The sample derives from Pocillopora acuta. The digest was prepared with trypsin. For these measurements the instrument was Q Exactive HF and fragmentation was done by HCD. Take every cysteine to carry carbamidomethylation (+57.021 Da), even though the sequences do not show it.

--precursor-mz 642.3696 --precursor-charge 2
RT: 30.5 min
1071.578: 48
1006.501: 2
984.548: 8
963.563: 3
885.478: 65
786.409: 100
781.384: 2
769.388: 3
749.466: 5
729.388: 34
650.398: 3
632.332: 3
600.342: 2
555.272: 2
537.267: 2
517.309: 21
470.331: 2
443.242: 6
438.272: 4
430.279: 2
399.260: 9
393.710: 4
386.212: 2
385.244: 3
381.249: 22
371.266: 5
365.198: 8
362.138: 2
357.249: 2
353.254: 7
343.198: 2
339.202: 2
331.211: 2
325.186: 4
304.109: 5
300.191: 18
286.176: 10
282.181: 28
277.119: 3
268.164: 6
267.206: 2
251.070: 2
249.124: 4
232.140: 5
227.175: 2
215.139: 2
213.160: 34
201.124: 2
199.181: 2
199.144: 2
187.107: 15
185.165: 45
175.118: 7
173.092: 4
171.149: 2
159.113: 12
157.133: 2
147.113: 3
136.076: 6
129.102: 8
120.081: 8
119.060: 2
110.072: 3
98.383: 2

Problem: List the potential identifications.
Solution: LVSVVGPDSVVGR, 99%

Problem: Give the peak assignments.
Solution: y8 = 786.409 | y9 = 885.478 | y11 = 1071.578 | a2 = 185.165 | y7 = 729.388 | b2 = 213.160 | b3-H2O = 282.181 | b4-H2O = 381.249 | y5 = 517.309 | b3 = 300.191 | int(VS) = 187.107 | int(VS-CO) = 159.113 | int(VSV) = 286.176 | b4 = 399.260 | y10 = 984.548 | y7^2+ = 365.198 | y1 = 175.118 | int(VSV-H2O) = 268.164 | y9^2+ = 443.242 | a4 = 371.266 | y2 = 232.140 | y8^2+ = 393.710 | y8-NH3 = 769.388 | y6 = 632.332 | int(VSVV) = 385.244 | y3 = 331.211 | int(SVVG) = 343.198 | int(VV-CO) = 171.149 | int(VV) = 199.144 | y4 = 430.279

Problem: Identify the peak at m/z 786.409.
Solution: m/z 786.409: y8, the last 8 residues (GPDSVVGR), charge 1+.

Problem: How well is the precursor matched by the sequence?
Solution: The theoretical value, m/z 642.3695, yields a relative error of +0.1 ppm.

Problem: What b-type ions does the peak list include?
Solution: b2, b3 and b4.